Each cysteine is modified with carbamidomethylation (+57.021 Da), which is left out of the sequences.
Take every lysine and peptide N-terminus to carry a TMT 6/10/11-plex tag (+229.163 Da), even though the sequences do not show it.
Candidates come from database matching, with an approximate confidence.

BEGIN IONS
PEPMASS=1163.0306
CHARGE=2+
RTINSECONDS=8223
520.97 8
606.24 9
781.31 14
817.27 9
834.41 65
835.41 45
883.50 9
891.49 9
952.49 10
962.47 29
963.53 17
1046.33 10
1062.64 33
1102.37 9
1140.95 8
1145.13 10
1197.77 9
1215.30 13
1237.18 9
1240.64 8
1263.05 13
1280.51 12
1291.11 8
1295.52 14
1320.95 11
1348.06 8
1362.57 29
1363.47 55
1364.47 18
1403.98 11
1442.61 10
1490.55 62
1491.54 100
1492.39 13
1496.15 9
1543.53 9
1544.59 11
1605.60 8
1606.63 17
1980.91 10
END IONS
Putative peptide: DFNLDGAPYGYTPFCDSR via the M+1 peak
Confidence in the match: highly likely
Competing matches: n/a
Modifications: only the fixed ones | Calculated mass: 2323.0418 Da | Bonds covered: 8 of 17 | Precursor neutral mass: 2324.047 Da (M+1 peak) | Order not shown by the fragments: D1-N3, P8-Y9, G10-Y11, P13-R18
Ion assignments: 781.31 y6, 1102.37 y9, 1362.57 y11, 1490.55 y13, 1605.60 y14, 606.24 b3, 834.41 b5, 891.49 b6, 962.47 b7, 1442.61 b11, 817.27 b5-NH3, 835.41 b5 13C, 963.53 b7 13C

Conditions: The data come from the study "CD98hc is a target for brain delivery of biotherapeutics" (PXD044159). Derived from Homo sapiens. Digest: trypsin. Fragmentation by CID; spectra measured on Orbitrap Fusion. Expect fragment mass errors of up to 0.5 m/z.